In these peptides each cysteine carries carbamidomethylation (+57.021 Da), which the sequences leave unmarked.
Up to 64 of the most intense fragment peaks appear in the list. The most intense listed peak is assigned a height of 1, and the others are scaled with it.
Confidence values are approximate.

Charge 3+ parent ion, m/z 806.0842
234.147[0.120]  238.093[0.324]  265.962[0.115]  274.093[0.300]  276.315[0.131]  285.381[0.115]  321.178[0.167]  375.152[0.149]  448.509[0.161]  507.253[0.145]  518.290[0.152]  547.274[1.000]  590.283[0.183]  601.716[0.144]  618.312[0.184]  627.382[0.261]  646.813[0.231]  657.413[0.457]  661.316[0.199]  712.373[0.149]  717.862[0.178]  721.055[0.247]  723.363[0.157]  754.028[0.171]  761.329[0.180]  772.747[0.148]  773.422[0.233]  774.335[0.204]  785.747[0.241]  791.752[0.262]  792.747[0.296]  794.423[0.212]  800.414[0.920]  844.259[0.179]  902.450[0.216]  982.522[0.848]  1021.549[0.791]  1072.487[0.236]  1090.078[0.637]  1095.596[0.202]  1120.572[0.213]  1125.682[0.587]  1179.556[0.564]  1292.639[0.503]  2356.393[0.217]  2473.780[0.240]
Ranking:
1. (carb)-GHHTETVFNRVLPGPIAPESSK (highly likely, 90%)
Modified residues: carbamylation on the N-terminus; Molecular formula: C106H166N32O33; Theoretical neutral mass: 2415.2295 Da; Precursor mass error: +0.5 ppm; Explained intensity: 42%; Bond coverage: 8 of 21; From protein: Chromodomain-helicase-DNA-binding protein 8 (CHD8, Q9HCK8); Residues: 2395-2416
Fragment assignments: 234.147 [y2]; 238.093 [b2]; 321.178 [y3]; 375.152 [b3]; 547.274 [y5]; 618.312 [y6]; 661.316 [b11²⁺]; 717.862 [b12²⁺]; 800.414 [parent-NH3³⁺]; 982.522 [y10]; 1021.549 [y19²⁺]; 1090.078 [y20²⁺]; 1095.596 [y11]

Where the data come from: The material is from Homo sapiens. Conditions of this sample: strain: U2OS; extract: His10-SUMO-2 conjugate purification (denaturing). For digestion, trypsin was used. The technique used to fragment the peptides was HCD.